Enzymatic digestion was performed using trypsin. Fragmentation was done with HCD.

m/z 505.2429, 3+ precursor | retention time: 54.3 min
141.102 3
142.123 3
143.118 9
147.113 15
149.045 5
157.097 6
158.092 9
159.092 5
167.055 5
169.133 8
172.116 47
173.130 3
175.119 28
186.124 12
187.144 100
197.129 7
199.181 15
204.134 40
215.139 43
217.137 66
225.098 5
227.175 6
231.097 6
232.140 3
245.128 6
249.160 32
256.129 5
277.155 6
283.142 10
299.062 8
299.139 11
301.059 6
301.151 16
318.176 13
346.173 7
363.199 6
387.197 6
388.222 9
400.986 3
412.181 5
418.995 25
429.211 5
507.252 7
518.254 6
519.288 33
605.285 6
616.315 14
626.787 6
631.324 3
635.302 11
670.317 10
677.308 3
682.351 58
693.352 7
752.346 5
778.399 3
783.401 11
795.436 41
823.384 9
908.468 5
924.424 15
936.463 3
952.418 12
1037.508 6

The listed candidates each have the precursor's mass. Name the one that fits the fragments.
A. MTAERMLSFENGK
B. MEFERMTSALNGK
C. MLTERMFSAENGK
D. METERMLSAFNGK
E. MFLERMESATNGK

MLTERMFSAENGK, listed as C. Matched b and y fragment ions: 3 for A, 3 for B, 10 for C, 3 for D and 3 for E.

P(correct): 0.99
Fragment annotation: y1 (147.113), y2-H2O (186.124), y2 (204.134), a2 (217.137), b2 (245.128), y3-NH3 (301.151), y3 (318.176), b3 (346.173), int TER (387.197), y4-H2O (429.211), y5 (518.254), y6 (605.285), y11-NH3++ (626.787), b5 (631.324), y11++ (635.302), y7 (752.346)